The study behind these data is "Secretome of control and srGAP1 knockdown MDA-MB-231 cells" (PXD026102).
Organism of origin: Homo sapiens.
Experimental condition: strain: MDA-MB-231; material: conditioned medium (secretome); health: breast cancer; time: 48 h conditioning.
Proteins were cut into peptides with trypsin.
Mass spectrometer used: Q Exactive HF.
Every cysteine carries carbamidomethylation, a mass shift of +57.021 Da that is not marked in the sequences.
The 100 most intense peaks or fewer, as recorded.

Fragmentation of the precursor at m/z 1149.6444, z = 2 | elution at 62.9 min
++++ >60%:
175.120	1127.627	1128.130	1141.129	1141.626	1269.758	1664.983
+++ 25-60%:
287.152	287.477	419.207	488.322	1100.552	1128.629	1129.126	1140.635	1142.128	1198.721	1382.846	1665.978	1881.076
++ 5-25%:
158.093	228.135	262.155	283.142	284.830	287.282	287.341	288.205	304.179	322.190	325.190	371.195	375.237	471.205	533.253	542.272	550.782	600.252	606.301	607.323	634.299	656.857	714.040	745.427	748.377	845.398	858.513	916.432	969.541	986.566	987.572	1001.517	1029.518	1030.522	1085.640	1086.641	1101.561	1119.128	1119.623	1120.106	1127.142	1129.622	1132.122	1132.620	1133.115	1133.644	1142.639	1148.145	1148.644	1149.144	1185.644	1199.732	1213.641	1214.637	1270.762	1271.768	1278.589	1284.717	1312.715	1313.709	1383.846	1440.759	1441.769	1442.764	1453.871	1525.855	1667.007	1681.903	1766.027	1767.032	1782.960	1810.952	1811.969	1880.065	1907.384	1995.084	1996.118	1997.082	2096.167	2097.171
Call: FRDNTPNAIAIVQLQELSLR
Certainty: 99%
Modified residues: none | Protein match: Macrophage colony-stimulating factor 1 (CSF1, P09603) | Position in protein: 99-118 | Organism: Homo sapiens | Stretches of unproven order: F1-R2, P6-N7
Labelled peaks:
158.093 y1-17
175.120 y1
228.135 internal VQ
283.142 internal PNA
287.152 b2-17
288.205 y2
304.179 b2
371.195 internal LQE
375.237 y3
419.207 b3
488.322 y4
533.253 b4
542.272 b10-17^2
550.782 b10^2
606.301 a5
607.323 b11^2
634.299 b5
656.857 b12^2
745.427 y6
845.398 b7
858.513 y7
916.432 b8
969.541 y8-17
986.566 y8
987.572 y8 13C
1001.517 a9
1029.518 b9
1030.522 b9 13C
1085.640 y9
1086.641 y9 13C
1100.552 b10
1101.561 b10 13C
1140.635 parent-18^2
1141.129 parent-17^2
1141.626 parent-17^2 13C
1142.128 parent-17^2 13C2
1142.639 parent-17^2 13C3
1185.644 a11
1198.721 y10
1199.732 y10 13C
1213.641 b11
1214.637 b11 13C
1269.758 y11
1270.762 y11 13C
1271.768 y11 13C2
1284.717 a12
1312.715 b12
1313.709 b12 13C
1382.846 y12
1383.846 y12 13C
1440.759 b13
1441.769 b13 13C
1442.764 b13 13C2
1453.871 y13
1664.983 y15
1665.978 y15 13C
1681.903 b15
1766.027 y16
1767.032 y16 13C
1782.960 a16
1810.952 b16
1811.969 b16 13C
1880.065 y17
1881.076 y17 13C
1995.084 y18